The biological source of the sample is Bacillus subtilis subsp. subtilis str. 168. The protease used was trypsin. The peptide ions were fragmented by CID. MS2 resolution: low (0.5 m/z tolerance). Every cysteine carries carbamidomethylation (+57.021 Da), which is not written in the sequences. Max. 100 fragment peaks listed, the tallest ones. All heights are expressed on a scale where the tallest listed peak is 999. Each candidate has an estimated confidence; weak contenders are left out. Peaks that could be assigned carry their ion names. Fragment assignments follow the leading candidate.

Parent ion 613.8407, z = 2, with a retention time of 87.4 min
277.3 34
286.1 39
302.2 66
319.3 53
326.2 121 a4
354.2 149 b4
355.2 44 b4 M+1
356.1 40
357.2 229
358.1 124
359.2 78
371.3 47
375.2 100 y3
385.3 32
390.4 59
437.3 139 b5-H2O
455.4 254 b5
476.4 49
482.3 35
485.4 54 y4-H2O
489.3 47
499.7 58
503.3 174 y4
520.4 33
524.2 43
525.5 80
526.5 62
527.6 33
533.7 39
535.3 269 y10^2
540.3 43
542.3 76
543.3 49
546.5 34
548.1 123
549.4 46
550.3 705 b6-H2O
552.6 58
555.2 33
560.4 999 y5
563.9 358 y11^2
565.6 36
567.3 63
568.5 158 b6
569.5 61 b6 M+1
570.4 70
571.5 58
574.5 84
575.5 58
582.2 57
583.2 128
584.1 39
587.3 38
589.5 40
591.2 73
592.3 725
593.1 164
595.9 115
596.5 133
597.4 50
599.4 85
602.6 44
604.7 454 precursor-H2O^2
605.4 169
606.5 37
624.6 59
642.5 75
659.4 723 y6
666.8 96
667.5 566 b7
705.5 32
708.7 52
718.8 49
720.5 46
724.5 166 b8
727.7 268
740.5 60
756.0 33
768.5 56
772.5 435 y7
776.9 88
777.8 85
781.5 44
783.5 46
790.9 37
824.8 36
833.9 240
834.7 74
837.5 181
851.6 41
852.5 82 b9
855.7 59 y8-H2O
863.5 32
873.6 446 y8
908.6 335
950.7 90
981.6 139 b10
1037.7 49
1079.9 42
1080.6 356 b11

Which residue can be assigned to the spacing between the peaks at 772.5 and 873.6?
With a residue mass of 101.0, threonine (T) matches the gap of 101.1.

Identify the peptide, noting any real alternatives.
[+43.0058]-GGPVTLVGQEVK
Confidence: probable

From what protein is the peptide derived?
Thiol peroxidase (tpx, P80864), residues 8 to 19.